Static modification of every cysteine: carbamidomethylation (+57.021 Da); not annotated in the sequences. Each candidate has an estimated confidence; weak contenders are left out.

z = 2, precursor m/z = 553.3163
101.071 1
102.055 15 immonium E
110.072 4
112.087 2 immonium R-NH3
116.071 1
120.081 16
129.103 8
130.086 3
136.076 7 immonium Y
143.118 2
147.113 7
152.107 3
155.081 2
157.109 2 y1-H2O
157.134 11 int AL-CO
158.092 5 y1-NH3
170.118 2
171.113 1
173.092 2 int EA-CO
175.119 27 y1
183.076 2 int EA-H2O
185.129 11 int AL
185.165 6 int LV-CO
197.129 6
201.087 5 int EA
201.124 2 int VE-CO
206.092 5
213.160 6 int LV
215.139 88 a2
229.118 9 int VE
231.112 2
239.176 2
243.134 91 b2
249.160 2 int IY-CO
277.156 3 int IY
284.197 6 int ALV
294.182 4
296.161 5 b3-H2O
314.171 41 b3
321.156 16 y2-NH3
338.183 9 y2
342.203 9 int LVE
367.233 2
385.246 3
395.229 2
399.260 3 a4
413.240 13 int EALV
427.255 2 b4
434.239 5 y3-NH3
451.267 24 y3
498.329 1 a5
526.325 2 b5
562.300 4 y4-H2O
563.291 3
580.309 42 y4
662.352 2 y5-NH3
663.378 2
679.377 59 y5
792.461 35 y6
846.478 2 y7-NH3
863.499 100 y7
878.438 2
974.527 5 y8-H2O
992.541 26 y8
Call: LEALVEIYR
Conf.: very strong, 99%
Alternatives: none
Molecular formula: C51H84N12O15
Mass error: +0.1 ppm
Matched intensity: 90%
Cleavages seen: 8 of 8
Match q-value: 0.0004
Residues whose order the peaks leave open: none

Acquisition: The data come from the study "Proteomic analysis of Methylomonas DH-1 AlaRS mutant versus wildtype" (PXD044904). Taxon: Methylomonas sp. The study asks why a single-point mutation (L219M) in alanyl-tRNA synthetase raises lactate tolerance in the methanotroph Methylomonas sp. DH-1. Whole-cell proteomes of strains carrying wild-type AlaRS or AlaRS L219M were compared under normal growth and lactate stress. Sample conditions: strain: DH-1; material: cells; medium: nitrate mineral salts medium with 20% methane. Protein digestion was performed with trypsin. Instrument = Q Exactive Plus; fragmentation = HCD.